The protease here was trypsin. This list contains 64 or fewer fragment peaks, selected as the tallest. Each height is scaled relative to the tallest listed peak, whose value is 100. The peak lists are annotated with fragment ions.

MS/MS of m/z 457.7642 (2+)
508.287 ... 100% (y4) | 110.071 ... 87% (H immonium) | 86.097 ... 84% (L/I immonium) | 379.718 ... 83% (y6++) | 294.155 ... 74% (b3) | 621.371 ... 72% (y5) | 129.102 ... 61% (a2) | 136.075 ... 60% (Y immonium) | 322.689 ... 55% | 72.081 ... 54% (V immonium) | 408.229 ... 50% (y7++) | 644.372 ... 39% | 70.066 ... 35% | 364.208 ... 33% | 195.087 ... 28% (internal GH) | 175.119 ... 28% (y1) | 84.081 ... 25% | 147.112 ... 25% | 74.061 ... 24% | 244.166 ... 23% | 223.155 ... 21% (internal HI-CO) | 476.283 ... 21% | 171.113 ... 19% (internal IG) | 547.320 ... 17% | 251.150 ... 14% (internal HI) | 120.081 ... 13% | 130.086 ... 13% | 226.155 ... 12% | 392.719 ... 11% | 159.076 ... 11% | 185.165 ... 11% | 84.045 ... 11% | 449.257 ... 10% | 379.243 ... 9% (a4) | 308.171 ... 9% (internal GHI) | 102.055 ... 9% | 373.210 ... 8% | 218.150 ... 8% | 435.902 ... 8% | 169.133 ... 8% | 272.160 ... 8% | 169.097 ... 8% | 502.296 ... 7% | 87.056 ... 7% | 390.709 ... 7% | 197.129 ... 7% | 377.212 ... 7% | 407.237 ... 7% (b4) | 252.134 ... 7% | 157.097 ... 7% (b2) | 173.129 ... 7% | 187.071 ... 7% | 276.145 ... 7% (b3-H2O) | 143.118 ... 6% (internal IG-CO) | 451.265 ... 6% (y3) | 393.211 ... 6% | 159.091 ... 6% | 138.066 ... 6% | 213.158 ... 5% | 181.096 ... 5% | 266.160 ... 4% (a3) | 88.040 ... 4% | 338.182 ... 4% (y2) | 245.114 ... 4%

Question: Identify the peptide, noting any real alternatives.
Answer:
  VGHIGIYR - 98%

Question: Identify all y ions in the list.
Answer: y1, y2, y3, y4, y5, y6 and y7.

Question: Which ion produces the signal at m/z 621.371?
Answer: Ion: y5. m/z: 621.371. Corresponds to the last 5 residues (IGIYR), charge 1+.

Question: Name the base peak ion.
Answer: m/z 508.287 is y4: the last 4 residues (GIYR), charge 1+.